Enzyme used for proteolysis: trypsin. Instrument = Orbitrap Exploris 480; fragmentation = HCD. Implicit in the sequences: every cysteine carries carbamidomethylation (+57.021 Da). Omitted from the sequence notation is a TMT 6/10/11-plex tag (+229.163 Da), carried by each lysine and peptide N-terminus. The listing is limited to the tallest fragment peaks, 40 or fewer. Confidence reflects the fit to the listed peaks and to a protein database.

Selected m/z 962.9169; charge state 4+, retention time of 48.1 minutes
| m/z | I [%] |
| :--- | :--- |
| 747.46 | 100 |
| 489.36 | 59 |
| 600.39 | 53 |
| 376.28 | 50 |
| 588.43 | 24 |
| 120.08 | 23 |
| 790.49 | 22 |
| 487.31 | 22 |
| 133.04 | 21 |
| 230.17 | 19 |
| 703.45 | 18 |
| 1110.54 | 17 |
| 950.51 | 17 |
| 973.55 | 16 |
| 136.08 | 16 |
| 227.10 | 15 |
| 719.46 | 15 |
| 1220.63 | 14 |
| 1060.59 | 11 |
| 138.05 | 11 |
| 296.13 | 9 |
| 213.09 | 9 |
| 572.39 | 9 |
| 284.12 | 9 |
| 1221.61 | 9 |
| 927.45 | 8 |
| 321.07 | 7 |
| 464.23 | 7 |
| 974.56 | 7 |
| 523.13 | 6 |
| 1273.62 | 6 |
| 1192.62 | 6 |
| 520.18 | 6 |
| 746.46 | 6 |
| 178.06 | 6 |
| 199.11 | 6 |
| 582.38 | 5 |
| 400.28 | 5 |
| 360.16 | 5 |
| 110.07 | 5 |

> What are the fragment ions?
376.28 -> y1 +K, 489.36 -> y2 +L, 588.43 -> y3 +V, 703.45 -> y4 +D, 790.49 -> y5 +S, 950.51 -> y6 +C, 1110.54 -> y7 +C, 400.28 -> b2 +GL, 487.31 -> b3 +S, 600.39 -> b4 +L, 747.46 -> b5 +F, 973.55 -> b7 +PE, 1060.59 -> b8 +S, 582.38 -> b4-H2O, 719.46 -> a5, 199.11 -> internal PE-CO, 213.09 -> internal PD, 227.10 -> internal PE, 321.07 -> internal CC, 360.16 -> internal PDF, 520.18 -> internal CPDF, 523.13 -> internal CCSD, 120.08 -> imm(F), 133.04 -> imm(C(cam)), 136.08 -> imm(Y), 230.17 -> tag ion

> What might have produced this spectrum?
GLSLFPESCPDFCCGTCDDQYCCSDVLK
How sure: 99%

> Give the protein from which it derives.
Protein shisa-5 (SHISA5, Q8N114), residues 36 to 63.

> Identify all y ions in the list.
y1, y2, y3, y4, y5, y6 and y7.